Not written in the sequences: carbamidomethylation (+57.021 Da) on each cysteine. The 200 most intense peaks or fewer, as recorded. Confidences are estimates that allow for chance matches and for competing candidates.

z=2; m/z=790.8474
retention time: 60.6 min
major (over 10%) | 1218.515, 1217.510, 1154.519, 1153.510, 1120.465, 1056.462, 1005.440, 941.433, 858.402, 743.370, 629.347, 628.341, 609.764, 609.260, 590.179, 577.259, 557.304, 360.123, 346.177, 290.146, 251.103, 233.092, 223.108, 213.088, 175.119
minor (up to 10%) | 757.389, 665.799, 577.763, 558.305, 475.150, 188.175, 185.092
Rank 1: YSLPDM[Oxidation]DDAPAVDR (confidence 99%)
Modifications: oxidation on M6 | Calculated mass: 1579.6824 Da | Mass error: -1.4 ppm | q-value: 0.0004
Annotation: 609.26 y11^2; 557.30 y5; 1153.51 y11-CH4SO; 609.76 y11^2 iso1; 628.34 y6; 1217.51 y11; 743.37 y7; 577.26 y11-CH4SO^2; 175.12 y1; 251.10 b2; 1154.52 y11-CH4SO iso1; 1218.52 y11 iso1; 1120.47 y10; 213.09 int. PD; 858.40 y8; 233.09 b2-H2O; 1056.46 y10-CH4SO; 590.18 int. PDM[Oxidation]DD; 290.15 y2; 1005.44 y9; 941.43 y9-CH4SO; 629.35 y6 iso1; 223.11 a2; 346.18 b3-H2O; 360.12 int. PDM[Oxidation]; 558.31 y5 iso1; 577.76 y11-CH4SO^2 iso1; 665.80 y12^2; 475.15 int. PDM[Oxidation]D; 185.09 int. PD-CO

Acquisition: Experimental condition: organism: Thalassiosira pseudonana; strain: CCMP1335; material: whole cells; treatment: cobalt added (no zinc); time: log phase; medium: EDTA-buffered trace metal seawater medium. Protein digestion was performed with trypsin. The instrument was Q Exactive.